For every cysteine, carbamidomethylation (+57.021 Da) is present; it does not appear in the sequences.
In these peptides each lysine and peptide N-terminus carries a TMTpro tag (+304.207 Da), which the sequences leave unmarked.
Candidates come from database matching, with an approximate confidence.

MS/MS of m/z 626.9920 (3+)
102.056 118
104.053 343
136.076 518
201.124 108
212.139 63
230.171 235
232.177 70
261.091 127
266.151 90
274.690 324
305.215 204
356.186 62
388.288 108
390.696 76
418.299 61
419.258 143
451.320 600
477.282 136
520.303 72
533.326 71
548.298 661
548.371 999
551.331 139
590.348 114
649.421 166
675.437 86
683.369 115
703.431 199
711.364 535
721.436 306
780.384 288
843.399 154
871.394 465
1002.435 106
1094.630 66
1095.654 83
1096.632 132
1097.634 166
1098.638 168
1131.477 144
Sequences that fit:
#1 NEYCMEVTPK - confident
Mods: only the fixed ones
Calculated mass: 1877.9513 Da
Error: +1.6 ppm
Share of listed intensity explained: 68%
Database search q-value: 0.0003
Neutral mass: 1877.954 Da
Order not shown by the fragments: none
Peaks accounted for: 102.056 (E immonium), 104.053 (M immonium), 136.076 (Y immonium), 201.124 (int VT), 261.091 (int ME), 274.690 (y2^2+), 305.215 (tag ion), 419.258 (b1), 451.320 (y1), 520.303 (a2), 548.298 (b2), 548.371 (y2), 649.421 (y3), 683.369 (a3), 711.364 (b3), 843.399 (a4), 871.394 (b4), 1002.435 (b5), 1131.477 (b6)

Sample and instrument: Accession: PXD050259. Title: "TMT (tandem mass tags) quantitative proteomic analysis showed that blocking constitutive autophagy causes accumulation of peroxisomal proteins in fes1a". The sample under study is from Arabidopsis thaliana. Experimental condition: material: seedlings; medium: MS solid medium. Digestion enzyme: trypsin. The instrument in this experiment was Q Exactive HF; ions were fragmented by HCD.